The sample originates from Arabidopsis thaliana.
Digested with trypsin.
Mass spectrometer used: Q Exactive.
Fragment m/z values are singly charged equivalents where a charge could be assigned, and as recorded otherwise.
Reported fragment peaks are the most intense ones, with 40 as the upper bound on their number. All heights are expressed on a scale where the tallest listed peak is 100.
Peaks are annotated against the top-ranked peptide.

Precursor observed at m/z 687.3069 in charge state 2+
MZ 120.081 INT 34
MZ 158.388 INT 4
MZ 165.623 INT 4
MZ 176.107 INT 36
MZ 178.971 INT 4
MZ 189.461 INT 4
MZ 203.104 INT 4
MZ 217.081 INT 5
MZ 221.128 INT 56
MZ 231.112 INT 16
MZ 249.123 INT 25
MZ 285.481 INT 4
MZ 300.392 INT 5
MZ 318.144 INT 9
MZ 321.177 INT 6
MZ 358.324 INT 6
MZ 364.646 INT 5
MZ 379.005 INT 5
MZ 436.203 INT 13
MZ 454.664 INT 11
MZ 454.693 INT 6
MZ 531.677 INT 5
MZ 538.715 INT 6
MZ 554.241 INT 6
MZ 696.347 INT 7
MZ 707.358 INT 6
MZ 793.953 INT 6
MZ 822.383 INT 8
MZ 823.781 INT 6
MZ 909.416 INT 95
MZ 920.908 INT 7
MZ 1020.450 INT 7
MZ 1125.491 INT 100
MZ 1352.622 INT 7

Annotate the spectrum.
120.08 is Imm-F, 217.08 is internal-SE, 221.13 is a2, 231.11 is b2-H2O, 249.12 is b2, 318.14 is b3-H2O, 321.18 is y3, 436.20 is y4, 554.24 is y11-H2O++, 707.36 is y7, 822.38 is y8, 909.42 is y9, 1020.45 is y10-H2O, 1125.49 is y11

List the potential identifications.
FTSESDSIADSSK
P(correct): 0.99